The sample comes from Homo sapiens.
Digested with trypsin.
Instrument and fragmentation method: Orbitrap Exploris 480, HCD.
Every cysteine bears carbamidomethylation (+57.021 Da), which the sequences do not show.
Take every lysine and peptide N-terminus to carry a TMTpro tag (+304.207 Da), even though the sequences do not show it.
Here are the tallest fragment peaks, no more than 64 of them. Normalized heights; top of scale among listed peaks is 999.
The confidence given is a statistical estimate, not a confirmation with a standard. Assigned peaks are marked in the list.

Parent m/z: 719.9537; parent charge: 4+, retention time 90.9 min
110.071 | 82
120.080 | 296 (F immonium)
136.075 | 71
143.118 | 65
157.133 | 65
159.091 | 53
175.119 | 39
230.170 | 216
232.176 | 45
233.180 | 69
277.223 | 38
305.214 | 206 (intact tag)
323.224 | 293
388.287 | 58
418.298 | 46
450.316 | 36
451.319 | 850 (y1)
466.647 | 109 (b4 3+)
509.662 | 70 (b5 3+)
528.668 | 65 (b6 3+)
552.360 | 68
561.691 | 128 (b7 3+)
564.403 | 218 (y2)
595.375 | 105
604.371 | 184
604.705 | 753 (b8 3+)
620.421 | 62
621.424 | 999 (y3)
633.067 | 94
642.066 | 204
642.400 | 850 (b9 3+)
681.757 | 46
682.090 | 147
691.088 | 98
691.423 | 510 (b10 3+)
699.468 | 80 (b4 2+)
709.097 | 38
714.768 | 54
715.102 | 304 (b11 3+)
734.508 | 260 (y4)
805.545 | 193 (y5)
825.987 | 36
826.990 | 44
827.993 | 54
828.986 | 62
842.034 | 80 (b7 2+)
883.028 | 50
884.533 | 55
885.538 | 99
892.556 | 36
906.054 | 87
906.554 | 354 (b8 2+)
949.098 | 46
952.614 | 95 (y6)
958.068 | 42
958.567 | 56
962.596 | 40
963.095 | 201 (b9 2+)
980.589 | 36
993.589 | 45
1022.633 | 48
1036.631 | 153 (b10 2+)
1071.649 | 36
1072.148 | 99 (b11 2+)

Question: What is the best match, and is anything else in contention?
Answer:
1. KLKDEGVELFAIGIK: 99%

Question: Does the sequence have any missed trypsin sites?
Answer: 2, located after K1 and K3.

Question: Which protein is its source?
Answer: Collagen alpha-1(XII) chain (COL12A1, Q99715), residues 1322 to 1336.